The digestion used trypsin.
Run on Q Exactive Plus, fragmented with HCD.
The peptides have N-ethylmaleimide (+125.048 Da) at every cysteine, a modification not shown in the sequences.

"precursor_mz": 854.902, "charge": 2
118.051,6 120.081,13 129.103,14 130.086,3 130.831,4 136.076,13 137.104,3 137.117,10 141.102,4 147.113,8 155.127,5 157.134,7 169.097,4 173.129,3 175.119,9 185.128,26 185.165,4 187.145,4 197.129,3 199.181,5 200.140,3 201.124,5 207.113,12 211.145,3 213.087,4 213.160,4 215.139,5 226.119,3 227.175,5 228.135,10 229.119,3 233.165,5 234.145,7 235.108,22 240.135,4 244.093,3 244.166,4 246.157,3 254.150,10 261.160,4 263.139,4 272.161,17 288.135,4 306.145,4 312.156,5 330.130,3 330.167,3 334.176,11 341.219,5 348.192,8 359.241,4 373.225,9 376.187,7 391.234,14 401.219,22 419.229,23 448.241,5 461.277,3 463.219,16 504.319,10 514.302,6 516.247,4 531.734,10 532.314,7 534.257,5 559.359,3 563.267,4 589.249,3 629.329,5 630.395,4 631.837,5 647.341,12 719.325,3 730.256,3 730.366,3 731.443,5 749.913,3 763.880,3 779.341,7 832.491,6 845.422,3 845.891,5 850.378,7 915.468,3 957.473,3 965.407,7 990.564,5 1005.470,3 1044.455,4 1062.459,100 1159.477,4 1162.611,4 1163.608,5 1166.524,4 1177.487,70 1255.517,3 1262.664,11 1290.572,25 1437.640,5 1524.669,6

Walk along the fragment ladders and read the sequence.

A neutral mass of 1707.789 Da follows from the precursor at m/z 854.902 with charge 2+.

The y-ion series, read from the C-terminus, with a start of 19.018 (water plus a proton):
y1 147.113: +128.095 = K
y2 234.145: +87.032 = S
y4 448.241: +214.096 = possibly D + V (order not shown)
y5 563.267: +115.026 = D
y7 779.341: +216.074 = possibly D + T, or E + S (order not shown)
y8 850.378: +71.037 = A
y9 965.407: +115.029 = maybe D
y10 1062.459: +97.052 = P
y11 1177.487: +115.028 = D
y12 1290.572: +113.085 = L/I
y13 1437.640: +147.068 = F
y14 1524.669: +87.029 = S
Step from the last y ion to MH+: 184.13 = possibly A + L/I (order not shown)

The b ions, taken from the N-terminus, build up from a proton (1.007):
b2 185.128: +184.121 = possibly A + L/I (order not shown)
b3 272.161: +87.033 = S
b4 419.229: +147.068 = F
b5 532.314: +113.085 = L/I
b6 647.341: +115.027 = D

Sequence with mass gaps: {184.121}SFLDP{115.029}A{216.074}D{214.096}SK. Each L may be isoleucine.

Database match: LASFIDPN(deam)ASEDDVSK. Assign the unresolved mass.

The gap of 184.121 is LA, calculated 184.121.
The gap of 115.029 is N(deam), calculated 115.027.
The gap of 216.074 is SE, calculated 216.075.
The gap of 214.096 is DV, calculated 214.095.
The whole peptide comes to 1707.784 Da, against 1707.789 measured.

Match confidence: 99%
Labelled peaks:
ion	m/z
y10	1062.459
y11	1177.487
b2	185.128
y12	1290.572
b4	419.229
b4-H2O	401.219
internal-SF	235.108
b3	272.161
internal-SFID	463.219
a4	391.234
y1-H2O	129.103
F immonium	120.081
internal-SF-CO	207.113
b6	647.341
b3-H2O	254.150
a5	504.319
y10++	531.734
internal-SFI	348.192
y1	147.113
internal-FID	376.187
y8	850.378
a2	157.134
y2	234.145
b5	532.314
y9	965.407
y7	779.341
b5-H2O	514.302
y14	1524.669
y13	1437.640
internal-ID-CO	201.124
prec-H2O++	845.891
internal-FI-CO	233.165
y4	448.241
b6-H2O	629.329
y5	563.267
y11-H2O	1159.477
internal-ASF	306.145
internal-FI	261.160
internal-DP	213.087
internal-ASF-H2O	288.135
a3	244.166
y10-H2O	1044.455
internal-ID	229.119
internal-DDV	330.130
y13++	719.325
y11++	589.249
y1-NH3	130.086